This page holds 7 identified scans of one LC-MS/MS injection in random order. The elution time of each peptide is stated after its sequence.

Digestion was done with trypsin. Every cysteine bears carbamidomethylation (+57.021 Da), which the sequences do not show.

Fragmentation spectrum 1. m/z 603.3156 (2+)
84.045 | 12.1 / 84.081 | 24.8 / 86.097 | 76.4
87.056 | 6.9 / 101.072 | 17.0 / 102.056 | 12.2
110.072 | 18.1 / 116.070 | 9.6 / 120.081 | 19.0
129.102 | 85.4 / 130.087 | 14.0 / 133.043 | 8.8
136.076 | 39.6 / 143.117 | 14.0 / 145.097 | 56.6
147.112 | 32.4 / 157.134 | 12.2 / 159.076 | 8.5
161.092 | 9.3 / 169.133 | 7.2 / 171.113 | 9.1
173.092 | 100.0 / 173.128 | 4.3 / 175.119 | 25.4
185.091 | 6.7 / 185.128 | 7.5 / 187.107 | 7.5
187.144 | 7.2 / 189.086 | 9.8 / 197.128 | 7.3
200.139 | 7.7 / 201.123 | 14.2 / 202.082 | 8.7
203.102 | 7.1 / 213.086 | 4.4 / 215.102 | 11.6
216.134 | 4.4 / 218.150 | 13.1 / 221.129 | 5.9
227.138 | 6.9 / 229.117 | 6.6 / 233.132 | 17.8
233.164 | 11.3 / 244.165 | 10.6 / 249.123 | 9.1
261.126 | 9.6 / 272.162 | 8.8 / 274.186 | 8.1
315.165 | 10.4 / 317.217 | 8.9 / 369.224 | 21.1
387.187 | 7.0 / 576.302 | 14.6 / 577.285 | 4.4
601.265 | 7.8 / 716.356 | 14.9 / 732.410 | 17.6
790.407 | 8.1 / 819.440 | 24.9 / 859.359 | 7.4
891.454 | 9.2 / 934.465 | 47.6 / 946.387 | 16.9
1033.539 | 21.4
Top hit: TAVDSGVCVVAK 99%
Ions assigned:
- imm K-NH3, 84.081
- y1-H2O, 129.102
- y1-NH3, 130.087
- imm C(cam), 133.043
- a2, 145.097
- y1, 147.112
- b2, 173.092
- y2-H2O, 200.139
- y2-NH3, 201.123
- y2, 218.150
- a3, 244.165
- b3, 272.162
- y3, 317.217
- b4, 387.187
- y7, 732.410
- y8, 819.440
- y9, 934.465
- y10, 1033.539
Elution time: 44.8 minutes

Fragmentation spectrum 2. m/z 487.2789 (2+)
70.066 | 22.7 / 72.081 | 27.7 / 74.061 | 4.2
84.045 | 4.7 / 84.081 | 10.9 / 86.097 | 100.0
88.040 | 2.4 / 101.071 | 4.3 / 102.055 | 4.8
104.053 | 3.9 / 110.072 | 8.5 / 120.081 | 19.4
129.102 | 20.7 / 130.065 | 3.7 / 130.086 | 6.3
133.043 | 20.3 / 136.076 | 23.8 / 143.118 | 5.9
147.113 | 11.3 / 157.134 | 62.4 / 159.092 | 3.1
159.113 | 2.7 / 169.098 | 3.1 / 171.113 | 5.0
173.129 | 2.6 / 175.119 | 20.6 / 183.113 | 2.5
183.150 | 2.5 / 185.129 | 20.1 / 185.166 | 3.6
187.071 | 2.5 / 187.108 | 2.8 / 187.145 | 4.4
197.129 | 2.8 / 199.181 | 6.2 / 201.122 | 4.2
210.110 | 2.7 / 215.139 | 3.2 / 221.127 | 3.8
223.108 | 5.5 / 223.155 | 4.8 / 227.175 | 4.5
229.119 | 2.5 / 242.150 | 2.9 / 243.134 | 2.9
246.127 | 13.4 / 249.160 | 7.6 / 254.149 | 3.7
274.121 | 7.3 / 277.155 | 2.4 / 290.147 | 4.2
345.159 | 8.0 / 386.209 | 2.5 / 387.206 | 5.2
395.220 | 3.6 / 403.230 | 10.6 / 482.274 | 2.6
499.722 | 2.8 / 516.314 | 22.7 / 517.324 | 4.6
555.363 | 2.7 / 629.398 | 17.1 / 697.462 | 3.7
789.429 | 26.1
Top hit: AICLLIDR 99%
Ions assigned:
- imm L/I, 86.097
- imm D, 88.040
- imm C(cam), 133.043
- a2, 157.134
- y1, 175.119
- b2, 185.129
- internal LL-CO, 199.181
- internal ID-CO, 201.122
- internal LL, 227.175
- internal ID, 229.119
- internal IC-CO, 246.127
- internal IC, 274.121
- y2, 290.147
- b3, 345.159
- internal ICL, 387.206
- y6^2, 395.220
- y3, 403.230
- y4, 516.314
- y5, 629.398
- y6, 789.429
Elution time: 80.0 minutes

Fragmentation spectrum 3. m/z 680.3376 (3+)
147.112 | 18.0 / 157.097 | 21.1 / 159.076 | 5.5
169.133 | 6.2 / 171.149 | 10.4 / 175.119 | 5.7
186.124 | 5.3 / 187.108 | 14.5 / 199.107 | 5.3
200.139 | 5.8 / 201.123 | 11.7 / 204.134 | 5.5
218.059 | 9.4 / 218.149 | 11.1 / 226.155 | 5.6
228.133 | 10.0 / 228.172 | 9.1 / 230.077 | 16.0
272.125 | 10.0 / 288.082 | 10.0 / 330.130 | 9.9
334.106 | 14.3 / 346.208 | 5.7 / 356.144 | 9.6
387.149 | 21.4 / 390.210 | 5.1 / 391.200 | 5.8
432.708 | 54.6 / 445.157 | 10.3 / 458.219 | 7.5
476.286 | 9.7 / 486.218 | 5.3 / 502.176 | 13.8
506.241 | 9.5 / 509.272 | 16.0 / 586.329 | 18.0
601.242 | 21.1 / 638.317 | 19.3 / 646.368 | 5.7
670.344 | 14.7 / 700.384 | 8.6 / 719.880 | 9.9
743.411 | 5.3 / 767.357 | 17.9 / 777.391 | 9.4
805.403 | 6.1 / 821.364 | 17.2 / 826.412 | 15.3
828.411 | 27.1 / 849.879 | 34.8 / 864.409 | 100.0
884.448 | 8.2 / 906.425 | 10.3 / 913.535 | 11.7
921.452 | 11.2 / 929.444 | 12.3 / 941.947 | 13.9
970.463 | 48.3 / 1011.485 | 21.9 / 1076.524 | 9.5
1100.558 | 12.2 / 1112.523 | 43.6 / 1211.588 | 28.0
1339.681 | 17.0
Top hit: VGDDVDVKVTFPEEYQAK 99%
Ions assigned:
- y1, 147.112
- b2, 157.097
- y2-H2O, 200.139
- y2-NH3, 201.123
- y2, 218.149
- internal VK, 228.172
- b3, 272.125
- internal GDD, 288.082
- internal DDV, 330.130
- y3, 346.208
- internal PEE, 356.144
- b4, 387.149
- y7^2, 432.708
- internal DDVD, 445.157
- internal KVTF, 476.286
- b5, 486.218
- y8^2, 506.241
- y4, 509.272
- b6, 601.242
- y5, 638.317
- y11^2, 670.344
- y12^2, 719.880
- y6, 767.357
- y13^2, 777.391
- b8, 828.411
- y7, 864.409
- y15^2, 884.448
- y16^2, 941.947
- y17^2, 970.463
- y8, 1011.485
- y9, 1112.523
- y10, 1211.588
- y11, 1339.681
Elution time: 79.3 minutes

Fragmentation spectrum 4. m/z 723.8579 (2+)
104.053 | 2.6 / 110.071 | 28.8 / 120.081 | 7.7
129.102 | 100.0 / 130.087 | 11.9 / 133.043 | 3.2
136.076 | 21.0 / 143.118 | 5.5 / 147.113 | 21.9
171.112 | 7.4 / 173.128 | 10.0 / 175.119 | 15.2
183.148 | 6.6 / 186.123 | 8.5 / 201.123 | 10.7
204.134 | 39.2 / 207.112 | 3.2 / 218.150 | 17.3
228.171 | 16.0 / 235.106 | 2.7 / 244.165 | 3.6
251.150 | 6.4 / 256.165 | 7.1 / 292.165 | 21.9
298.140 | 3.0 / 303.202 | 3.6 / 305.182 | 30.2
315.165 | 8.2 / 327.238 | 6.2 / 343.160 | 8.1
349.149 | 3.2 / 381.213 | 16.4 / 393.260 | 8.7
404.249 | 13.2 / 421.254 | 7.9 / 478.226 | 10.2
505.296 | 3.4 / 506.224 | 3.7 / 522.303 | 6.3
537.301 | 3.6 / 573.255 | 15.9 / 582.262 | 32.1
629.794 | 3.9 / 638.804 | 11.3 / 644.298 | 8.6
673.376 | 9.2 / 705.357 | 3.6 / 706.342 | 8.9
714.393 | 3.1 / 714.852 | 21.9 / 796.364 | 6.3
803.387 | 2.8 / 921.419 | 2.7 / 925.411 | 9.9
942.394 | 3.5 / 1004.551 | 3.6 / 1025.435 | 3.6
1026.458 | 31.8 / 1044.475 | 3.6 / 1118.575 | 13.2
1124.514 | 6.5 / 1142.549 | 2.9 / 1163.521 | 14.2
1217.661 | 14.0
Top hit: GLLHTECMTVTGK 99%
Ions assigned:
- imm M, 104.053
- imm H, 110.071
- y1-H2O, 129.102
- y1-NH3, 130.087
- imm C(cam), 133.043
- a2, 143.118
- y1, 147.113
- b2, 171.112
- internal TV-CO, 173.128
- y2-H2O, 186.123
- internal TV, 201.123
- y2, 204.134
- internal LH, 251.150
- y3, 305.182
- a4, 393.260
- y4, 404.249
- b4, 421.254
- y5, 505.296
- b5, 522.303
- y10-H2O^2, 573.255
- y10^2, 582.262
- y11-H2O^2, 629.794
- y11^2, 638.804
- prec-H2O^2, 714.852
- y7, 796.364
- y8, 925.411
- y9, 1026.458
- b10-H2O, 1124.514
- y10, 1163.521
Elution time: 50.0 minutes

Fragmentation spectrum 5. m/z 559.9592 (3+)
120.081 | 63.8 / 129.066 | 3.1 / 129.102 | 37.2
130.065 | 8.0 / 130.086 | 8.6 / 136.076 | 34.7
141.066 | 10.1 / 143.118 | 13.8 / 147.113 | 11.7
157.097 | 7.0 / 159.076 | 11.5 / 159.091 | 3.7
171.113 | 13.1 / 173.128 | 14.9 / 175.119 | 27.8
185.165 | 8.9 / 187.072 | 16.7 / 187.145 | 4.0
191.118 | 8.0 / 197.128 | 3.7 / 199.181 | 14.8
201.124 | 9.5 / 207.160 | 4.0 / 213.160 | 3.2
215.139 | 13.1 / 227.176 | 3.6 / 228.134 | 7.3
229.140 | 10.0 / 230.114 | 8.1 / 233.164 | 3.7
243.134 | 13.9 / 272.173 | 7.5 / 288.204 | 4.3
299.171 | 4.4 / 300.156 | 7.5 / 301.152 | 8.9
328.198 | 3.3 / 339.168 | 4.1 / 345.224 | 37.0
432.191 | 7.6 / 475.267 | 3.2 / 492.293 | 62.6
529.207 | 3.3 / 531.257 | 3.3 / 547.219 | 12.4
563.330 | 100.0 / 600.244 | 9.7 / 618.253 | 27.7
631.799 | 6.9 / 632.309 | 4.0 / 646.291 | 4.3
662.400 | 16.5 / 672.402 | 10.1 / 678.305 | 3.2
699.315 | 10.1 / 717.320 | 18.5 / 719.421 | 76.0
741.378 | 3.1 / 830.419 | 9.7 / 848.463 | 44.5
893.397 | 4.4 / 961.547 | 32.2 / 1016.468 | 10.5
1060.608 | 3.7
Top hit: ADMTQAVLEGVAFGLR 99%
Ions assigned:
- imm F, 120.081
- internal GV-CO, 129.102
- internal AV-CO, 143.118
- internal GV, 157.097
- a2, 159.076
- internal AV, 171.113
- y1, 175.119
- internal VL-CO, 185.165
- b2, 187.072
- internal VL, 213.160
- internal LE-CO, 215.139
- internal GVA, 228.134
- internal TQ, 230.114
- internal LE, 243.134
- y2, 288.204
- internal QAV, 299.171
- internal LEG, 300.156
- internal TQA, 301.152
- y3-NH3, 328.198
- y3, 345.224
- internal MTQA, 432.191
- y4-NH3, 475.267
- y4, 492.293
- b5-H2O, 529.207
- b5, 547.219
- y5, 563.330
- b6-H2O, 600.244
- b6, 618.253
- y6, 662.400
- b7-H2O, 699.315
- b7, 717.320
- y7, 719.421
- y8, 848.463
- y9, 961.547
- b10, 1016.468
- y10, 1060.608
Elution time: 111.5 minutes

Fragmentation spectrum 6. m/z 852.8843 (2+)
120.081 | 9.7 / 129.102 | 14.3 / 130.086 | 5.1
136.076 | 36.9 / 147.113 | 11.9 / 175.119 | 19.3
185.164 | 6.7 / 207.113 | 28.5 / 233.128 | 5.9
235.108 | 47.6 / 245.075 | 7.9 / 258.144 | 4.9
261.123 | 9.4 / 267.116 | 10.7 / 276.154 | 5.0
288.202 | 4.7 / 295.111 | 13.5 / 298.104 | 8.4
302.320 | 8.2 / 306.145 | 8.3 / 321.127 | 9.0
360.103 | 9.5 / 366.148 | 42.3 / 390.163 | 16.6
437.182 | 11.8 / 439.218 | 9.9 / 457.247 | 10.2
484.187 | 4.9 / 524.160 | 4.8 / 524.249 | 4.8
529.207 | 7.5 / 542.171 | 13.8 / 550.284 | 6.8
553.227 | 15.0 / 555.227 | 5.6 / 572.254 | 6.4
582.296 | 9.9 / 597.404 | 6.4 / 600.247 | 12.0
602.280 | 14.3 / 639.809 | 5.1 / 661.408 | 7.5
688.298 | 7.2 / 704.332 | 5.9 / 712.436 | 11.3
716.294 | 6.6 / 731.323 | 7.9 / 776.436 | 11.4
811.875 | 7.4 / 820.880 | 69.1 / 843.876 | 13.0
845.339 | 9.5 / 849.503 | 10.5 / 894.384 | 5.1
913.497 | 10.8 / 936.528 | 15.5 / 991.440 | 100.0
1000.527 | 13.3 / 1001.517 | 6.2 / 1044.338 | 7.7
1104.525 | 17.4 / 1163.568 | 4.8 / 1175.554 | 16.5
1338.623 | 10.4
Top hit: (-17.03)-QADEDYSHDLM(+15.99)LLR 99%
Ions assigned:
- imm Y, 136.076
- y1, 175.119
- y2, 288.202
- b3, 298.104
- internal DED, 360.103
- y7^2, 457.247
- b5-H2O, 524.160
- b5, 542.171
- y9^2, 582.296
- y5-CH4SO, 597.404
- y10^2, 639.809
- y5, 661.408
- y11^2, 704.332
- y6-CH4SO, 712.436
- y6, 776.436
- prec-CH4SO^2, 820.880
- prec-H2O^2, 843.876
- y7, 913.497
- y8-CH4SO, 936.528
- y8, 1000.527
- b9, 1044.338
- y9, 1163.568
Elution time: 98.6 minutes

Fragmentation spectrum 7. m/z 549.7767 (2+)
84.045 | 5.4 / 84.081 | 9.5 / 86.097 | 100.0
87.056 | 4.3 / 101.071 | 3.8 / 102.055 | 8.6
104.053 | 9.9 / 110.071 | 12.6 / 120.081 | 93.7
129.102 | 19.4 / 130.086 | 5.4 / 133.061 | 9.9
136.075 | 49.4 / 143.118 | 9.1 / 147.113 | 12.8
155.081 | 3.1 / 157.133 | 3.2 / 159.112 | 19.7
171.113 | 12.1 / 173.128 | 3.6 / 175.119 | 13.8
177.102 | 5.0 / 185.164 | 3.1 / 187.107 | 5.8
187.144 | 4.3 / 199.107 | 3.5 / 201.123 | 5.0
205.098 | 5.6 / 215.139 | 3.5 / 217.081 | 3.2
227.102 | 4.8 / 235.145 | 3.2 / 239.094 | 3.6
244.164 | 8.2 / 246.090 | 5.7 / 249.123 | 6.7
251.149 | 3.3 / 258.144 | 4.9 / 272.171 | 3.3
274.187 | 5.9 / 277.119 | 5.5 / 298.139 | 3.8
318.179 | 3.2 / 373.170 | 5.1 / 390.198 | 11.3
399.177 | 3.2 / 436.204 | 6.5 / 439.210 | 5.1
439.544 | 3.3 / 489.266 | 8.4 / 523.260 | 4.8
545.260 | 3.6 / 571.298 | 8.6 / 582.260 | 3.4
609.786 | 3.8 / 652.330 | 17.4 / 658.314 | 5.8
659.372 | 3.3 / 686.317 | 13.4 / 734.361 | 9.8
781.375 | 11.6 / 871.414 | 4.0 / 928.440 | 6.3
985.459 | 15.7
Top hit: LGFEYVNEK 99%
Ions assigned:
- imm E-H2O, 84.045
- imm K-NH3, 84.081
- imm L/I, 86.097
- imm N, 87.056
- imm E, 102.055
- imm F, 120.081
- y1-H2O, 129.102
- y1-NH3, 130.086
- imm Y, 136.075
- a2, 143.118
- y1, 147.113
- b2, 171.113
- internal GF-CO, 177.102
- internal GF, 205.098
- internal FE-CO, 249.123
- y2-H2O, 258.144
- internal FE, 277.119
- b3, 318.179
- y3-NH3, 373.170
- y3, 390.198
- y4, 489.266
- y5, 652.330
- y6, 781.375
- y7, 928.440
- y8, 985.459
Elution time: 64.1 minutes